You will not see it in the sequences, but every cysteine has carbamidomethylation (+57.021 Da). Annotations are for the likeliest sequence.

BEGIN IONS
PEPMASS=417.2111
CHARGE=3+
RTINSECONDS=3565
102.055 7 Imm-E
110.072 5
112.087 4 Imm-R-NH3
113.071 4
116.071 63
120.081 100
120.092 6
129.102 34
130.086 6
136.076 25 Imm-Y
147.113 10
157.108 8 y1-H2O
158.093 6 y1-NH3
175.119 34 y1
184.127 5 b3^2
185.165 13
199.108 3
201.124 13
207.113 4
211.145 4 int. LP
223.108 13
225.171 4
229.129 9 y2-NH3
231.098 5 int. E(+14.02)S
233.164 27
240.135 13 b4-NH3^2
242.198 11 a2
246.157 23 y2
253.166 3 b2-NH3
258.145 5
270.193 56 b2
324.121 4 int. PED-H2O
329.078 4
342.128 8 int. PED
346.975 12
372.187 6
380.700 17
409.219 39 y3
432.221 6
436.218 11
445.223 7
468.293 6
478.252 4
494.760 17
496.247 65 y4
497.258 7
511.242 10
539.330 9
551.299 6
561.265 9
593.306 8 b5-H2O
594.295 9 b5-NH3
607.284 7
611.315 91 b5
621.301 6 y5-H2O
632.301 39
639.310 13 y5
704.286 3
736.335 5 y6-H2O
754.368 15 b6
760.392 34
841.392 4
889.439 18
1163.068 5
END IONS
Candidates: {"RLPEDE(+14.02)SYAR": "90%"}
Modifications: methylation on E6
Calculated mass: 1248.6099 Da
Precursor mass error: +1.3 ppm
Share of listed intensity explained: 46%
Backbone bonds with an ion: 7 of 9
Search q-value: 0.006
Measured neutral mass: 1248.611 Da
Order not fixed by the main ion series: R1-L2, E4-D5

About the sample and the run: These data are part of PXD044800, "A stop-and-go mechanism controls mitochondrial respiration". Taxonomy: Saccharomyces cerevisiae. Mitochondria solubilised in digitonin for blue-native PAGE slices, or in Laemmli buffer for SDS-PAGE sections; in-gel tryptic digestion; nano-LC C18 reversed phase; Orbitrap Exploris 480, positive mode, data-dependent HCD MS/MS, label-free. Conditions of this sample: material: mitochondria. Digestion protease: trypsin. MS instrument: Orbitrap Exploris 480.